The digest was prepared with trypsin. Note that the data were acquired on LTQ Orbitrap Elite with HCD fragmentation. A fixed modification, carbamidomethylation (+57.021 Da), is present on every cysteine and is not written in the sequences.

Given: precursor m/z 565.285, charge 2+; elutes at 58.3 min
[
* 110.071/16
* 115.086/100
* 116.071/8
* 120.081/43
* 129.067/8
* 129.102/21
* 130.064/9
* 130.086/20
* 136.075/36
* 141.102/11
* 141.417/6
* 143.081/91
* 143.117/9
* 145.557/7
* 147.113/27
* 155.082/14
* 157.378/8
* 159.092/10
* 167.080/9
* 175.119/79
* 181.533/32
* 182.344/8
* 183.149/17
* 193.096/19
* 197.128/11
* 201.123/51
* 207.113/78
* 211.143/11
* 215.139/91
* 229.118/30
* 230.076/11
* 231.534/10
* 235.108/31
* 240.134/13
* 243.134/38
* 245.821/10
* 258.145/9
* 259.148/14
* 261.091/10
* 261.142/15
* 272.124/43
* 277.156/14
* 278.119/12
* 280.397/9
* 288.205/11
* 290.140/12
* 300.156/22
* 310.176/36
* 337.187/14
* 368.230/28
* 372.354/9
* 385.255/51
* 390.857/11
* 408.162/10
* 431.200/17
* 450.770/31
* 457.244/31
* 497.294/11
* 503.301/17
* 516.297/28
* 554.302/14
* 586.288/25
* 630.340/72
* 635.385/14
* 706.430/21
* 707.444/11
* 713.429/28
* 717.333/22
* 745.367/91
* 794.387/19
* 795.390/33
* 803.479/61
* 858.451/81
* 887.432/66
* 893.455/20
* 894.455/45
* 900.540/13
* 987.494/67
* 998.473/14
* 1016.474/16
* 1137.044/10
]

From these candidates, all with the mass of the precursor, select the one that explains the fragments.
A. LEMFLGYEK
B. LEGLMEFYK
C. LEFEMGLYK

Option B. Match counts for b and y ions: 4 for A, 9 for B and 5 for C.

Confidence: 0.99
Fragment assignments:
147.113	y1
310.176	y2
457.244	y3
586.288	y4
717.333	y5
887.432	y7
1016.474	y8
243.134	b2
300.156	b3
129.102	y1-H2O
130.086	y1-NH3
998.473	y8-H2O
215.139	a2
408.162	internal MEF
120.081	F immonium
136.075	Y immonium